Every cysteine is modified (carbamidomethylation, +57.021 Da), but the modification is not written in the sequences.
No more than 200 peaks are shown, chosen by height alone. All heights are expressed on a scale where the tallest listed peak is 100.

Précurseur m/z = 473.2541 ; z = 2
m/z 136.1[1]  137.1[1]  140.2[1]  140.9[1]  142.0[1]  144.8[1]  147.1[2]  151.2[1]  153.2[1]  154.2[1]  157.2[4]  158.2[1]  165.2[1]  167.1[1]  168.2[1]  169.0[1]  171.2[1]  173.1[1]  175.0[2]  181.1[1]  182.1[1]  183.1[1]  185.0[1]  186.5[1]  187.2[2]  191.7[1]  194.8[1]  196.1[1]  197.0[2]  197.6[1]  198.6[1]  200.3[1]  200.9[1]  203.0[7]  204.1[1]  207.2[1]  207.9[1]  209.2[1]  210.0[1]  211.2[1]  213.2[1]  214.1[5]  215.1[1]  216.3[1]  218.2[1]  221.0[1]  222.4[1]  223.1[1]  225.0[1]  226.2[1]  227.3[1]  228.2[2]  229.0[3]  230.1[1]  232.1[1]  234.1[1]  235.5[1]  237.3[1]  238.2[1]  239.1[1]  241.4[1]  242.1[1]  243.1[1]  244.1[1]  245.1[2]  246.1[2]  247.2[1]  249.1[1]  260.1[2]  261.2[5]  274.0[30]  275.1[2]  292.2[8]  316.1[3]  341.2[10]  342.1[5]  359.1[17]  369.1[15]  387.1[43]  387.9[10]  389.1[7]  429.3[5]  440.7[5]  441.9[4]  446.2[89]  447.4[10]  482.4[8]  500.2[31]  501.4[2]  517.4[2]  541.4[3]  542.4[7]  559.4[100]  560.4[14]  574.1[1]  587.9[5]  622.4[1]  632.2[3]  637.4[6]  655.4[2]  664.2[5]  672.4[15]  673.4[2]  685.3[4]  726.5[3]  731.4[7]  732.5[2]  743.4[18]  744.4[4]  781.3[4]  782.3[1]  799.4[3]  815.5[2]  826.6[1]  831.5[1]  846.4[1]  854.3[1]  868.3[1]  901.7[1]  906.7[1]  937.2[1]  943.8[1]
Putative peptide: SDAILGQNK
Estimated confidence: very strong, 99%
Modifications: none
Formula: C39H68N12O15
Bond coverage: 6 of 8
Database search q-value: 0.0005
Protein match: SPbeta prophage-derived uncharacterized protein YolA (yolA, O31994)
Organism: Bacillus subtilis
Peak identities: 261.2 [y(2)] | 446.2 [y(4)] | 559.4 [y(5)] | 672.4 [y(6)] | 743.4 [y(7)] | 203.0 [b(2)] | 274.0 [b(3)] | 387.1 [b(4)] | 500.2 [b(5)] | 685.3 [b(7)] | 799.4 [b(8)] | 542.4 [y(5)-NH3] | 726.5 [y(7)-NH3] | 369.1 [b(4)-H2O] | 781.3 [b(8)-H2O] | 175.0 [a(2)] | 246.1 [a(3)] | 359.1 [a(4)] | 387.9 [b(4) M+1] | 447.4 [y(4) M+1] | 501.4 [b(5) M+1] | 560.4 [y(5) M+1] | 673.4 [y(6) M+1] | 744.4 [y(7) M+1] | 782.3 [b(8)-H2O M+1]

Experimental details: Sample organism: Bacillus subtilis subsp. subtilis str. 168. Sample conditions: strain: 168; material: cells; medium: LB; extract: anti-FLAG affinity pull-down, in-gel tryptic digest. Digested with trypsin. These spectra were measured on Q Exactive Plus. Fragment m/z values are accurate only to about 0.5.